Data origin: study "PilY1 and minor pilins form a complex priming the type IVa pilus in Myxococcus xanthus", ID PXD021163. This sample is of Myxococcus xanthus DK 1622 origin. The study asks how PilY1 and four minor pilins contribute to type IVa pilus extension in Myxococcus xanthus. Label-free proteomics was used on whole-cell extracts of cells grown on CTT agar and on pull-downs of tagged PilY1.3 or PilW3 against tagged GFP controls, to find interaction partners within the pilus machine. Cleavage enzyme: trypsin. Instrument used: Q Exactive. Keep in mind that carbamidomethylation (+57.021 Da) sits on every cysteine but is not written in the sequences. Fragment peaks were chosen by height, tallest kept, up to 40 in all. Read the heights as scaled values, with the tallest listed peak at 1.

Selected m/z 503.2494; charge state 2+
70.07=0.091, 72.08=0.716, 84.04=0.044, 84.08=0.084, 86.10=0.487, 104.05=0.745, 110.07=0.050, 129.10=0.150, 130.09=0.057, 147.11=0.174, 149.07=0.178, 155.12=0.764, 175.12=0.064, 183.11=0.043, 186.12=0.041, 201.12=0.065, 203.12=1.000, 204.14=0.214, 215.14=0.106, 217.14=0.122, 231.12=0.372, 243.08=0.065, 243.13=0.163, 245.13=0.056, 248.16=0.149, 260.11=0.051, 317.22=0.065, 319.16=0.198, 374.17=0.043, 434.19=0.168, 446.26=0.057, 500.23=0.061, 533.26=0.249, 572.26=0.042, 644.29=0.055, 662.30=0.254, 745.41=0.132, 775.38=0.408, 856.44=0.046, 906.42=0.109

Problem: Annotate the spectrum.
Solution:
147.11: y(1)
204.14: y(2)
319.16: y(3)
434.19: y(4)
533.26: y(5)
662.30: y(6)
775.38: y(7)
906.42: y(8)
231.12: b(2)
129.10: y(1)-H2O
130.09: y(1)-NH3
186.12: y(2)-H2O
644.29: y(6)-H2O
203.12: a(2)
215.14: int(LE-CO)
217.14: int(ML-CO)
243.13: int(LE)
245.13: int(ML)
374.17: int(MLE)
72.08: imm. V
84.04: imm. E-H2O
84.08: imm. K-NH3
86.10: imm. L/I
104.05: imm. M

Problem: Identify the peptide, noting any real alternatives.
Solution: VMLEVDDGK
Estimated probability: 99%
Not ruled out: none

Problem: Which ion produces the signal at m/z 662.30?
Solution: m/z 662.30 is labelled y(6), which refers to the last 6 residues (EVDDGK), charge 1+.

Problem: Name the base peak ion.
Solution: The signal at m/z 203.12 corresponds to a(2), namely the first 2 residues (VM), charge 1+, minus CO.

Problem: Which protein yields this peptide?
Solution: Outer membrane protein, OmpH family (MXAN_4727, Q1D384), residues 40 to 48.